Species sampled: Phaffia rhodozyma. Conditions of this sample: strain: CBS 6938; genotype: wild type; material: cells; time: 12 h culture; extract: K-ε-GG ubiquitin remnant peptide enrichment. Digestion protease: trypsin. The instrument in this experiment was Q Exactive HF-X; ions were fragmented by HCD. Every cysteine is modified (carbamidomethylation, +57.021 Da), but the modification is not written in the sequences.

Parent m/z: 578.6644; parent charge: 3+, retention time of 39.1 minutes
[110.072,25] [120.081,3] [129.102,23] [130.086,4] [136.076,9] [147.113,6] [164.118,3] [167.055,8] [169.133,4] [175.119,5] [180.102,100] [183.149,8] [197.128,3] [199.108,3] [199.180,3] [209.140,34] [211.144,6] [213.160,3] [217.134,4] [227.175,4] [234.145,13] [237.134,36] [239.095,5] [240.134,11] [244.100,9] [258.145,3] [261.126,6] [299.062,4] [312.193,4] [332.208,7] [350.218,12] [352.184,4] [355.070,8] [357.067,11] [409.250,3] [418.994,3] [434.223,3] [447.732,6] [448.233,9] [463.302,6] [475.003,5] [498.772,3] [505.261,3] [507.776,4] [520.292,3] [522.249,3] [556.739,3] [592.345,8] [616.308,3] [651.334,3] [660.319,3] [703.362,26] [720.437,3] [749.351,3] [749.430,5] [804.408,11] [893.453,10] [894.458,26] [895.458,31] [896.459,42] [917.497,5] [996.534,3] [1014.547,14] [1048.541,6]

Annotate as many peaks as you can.
  110.07 imm. H
  129.10 y1-H2O
  130.09 y1-NH3
  147.11 y1
  209.14 a2
  234.15 y2
  237.13 b2
  312.19 int(PLT)
  332.21 b3-H2O
  350.22 b3
  352.18 y7++
  409.25 b7++
  434.22 y4
  463.30 b4
  498.77 y10-H2O++
  505.26 y5
  507.78 y10++
  592.35 b5
  703.36 y7
  720.44 b6
  749.43 y14++
  804.41 y8
  917.50 y9
  996.53 y10-H2O
  1014.55 y10

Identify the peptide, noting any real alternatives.
HVIIEKPLTPTAAESK - firm, 99%

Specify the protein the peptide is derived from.
Predicted oxidoreductase (A0A0F7SSW9), residues 97 to 112.

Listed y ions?
y1, y2, y4, y5, y7, y8, y9, y10 and y14.